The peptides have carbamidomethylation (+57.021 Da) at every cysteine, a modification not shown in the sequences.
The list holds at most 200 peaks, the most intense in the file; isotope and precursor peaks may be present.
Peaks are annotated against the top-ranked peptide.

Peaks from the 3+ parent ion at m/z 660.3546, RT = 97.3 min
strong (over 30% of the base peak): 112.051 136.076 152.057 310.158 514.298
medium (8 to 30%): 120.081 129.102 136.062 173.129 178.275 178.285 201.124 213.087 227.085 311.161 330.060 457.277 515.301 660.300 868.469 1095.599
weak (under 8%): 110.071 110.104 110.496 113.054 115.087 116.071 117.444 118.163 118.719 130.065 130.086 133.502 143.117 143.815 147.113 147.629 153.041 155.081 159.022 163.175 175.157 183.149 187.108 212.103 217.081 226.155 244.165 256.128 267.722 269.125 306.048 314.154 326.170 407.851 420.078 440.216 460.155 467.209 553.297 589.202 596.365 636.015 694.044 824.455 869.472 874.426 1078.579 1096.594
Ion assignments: 147.113 y(1), 457.277 y(4), 514.298 y(5), 868.469 y(6), 1095.599 y(8), 824.455 y(13)(2+), 201.124 b(2), 129.102 y(1)-18, 130.086 y(1)-17, 1078.579 y(8)-17, 314.154 b(3)-18, 173.129 a(2), 269.125 internal GPN, 326.170 internal PDL, 440.216 internal PDLN, 553.297 internal PDLNL, 515.301 y(5) 13C, 869.472 y(6) 13C, 1096.594 y(8) 13C
Candidates:
1. ISMPDLNLNLK(bio)GPNVK (toss-up)
Precursor neutral mass: 1978.042 Da

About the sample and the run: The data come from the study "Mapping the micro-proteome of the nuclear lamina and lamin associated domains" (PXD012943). Origin (species): Mus musculus. The peptides come from proteins digested with trypsin. Run on LTQ Orbitrap, fragmented with HCD.